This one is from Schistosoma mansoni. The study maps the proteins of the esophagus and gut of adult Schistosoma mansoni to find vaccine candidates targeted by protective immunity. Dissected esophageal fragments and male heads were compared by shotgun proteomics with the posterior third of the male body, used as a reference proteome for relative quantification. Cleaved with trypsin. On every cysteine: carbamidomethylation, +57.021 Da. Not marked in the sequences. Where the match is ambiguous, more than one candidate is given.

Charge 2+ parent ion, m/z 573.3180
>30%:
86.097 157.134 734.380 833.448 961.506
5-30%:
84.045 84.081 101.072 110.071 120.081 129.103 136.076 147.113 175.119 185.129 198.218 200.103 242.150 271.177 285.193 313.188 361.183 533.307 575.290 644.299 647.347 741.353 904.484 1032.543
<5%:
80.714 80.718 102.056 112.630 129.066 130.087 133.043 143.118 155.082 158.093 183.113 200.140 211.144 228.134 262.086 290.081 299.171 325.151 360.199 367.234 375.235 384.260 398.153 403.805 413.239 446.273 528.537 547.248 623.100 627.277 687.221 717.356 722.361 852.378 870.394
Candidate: LAGAVSNSASIR
Reliability: 0.99
Chemical formula: C47H84N16O17
Calculated monoisotopic mass: 1144.6200 Da
Intensity explained: 70%
Bonds covered: 10 of 11
Precursor neutral mass: 1144.621 Da
Order taken from the database: S10-I11
Identified fragments:
86.097: Imm-L/I
101.072: int(AG-CO)
129.066: int(AG)
157.134: a2
158.093: y1-NH3
175.119: y1
185.129: b2
200.103: int(AGA)
228.134: int(GAV)
242.150: b3
271.177: y2-NH3
285.193: a4
299.171: int(AGAV)
313.188: b4
375.235: y3
446.273: y4
533.307: y5
647.347: y6
717.356: y7-NH3
734.380: y7
833.448: y8
904.484: y9
961.506: y10
1032.543: y11
Apparently also in the isolation window: CEMEHYEPPADEGR (3+, m/z 573.90): b2 290.081, y3 361.183, y5 547.248, y6 644.299, b5 687.221, y7 741.353, y8 870.394